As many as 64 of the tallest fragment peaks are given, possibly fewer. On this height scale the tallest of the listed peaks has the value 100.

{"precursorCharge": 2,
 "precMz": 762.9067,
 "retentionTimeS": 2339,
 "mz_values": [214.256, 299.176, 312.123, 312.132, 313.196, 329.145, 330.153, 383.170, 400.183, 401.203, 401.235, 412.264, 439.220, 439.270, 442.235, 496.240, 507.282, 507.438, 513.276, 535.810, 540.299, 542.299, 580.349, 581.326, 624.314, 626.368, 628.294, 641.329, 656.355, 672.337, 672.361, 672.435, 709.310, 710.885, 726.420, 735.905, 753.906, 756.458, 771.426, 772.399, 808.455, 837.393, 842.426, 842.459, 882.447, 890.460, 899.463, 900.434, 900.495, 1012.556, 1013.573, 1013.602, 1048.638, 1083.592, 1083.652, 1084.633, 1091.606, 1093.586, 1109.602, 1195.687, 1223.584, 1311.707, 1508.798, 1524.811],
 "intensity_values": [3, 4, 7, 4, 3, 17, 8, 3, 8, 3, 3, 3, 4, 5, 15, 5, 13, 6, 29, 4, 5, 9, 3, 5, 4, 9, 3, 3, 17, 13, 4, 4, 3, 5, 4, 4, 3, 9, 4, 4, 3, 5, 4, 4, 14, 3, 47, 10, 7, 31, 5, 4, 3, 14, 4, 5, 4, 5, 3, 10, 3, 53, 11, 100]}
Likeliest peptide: NVDLAIGAVTHC[+57.0215]VR (prob. 99%)
Modified residues: carbamidomethylation on C12
Formula: C64H109N21O20S
Calculated mass: 1523.7878 Da
Precursor error: +7.2 ppm
Explained intensity: 43%
Cleavages seen: 6 of 13
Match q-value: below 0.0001
Measured neutral mass: 1523.799 Da
Peak assignments: b3-NH3 at 312.123, b4 at 442.235, b5 at 513.276, y10^2 at 542.299, b6 at 626.368, y12^2 at 656.355, y5 at 672.337, precursor-H2O^2 at 753.906, y8-NH3 at 882.447, y8 at 899.463, y9 at 1012.556, y10 at 1083.592, b11 at 1091.606, y12 at 1311.707

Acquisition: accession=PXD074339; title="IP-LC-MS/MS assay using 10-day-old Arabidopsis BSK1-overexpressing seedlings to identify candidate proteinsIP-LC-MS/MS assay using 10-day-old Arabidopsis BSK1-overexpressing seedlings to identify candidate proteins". The sample derives from Arabidopsis thaliana. Recorded for this sample: material: seedlings; time: 10 days; extract: anti-GFP immunoprecipitation. Cleavage enzyme: trypsin. Instrument used: timsTOF Pro. Fragmentation used: CID.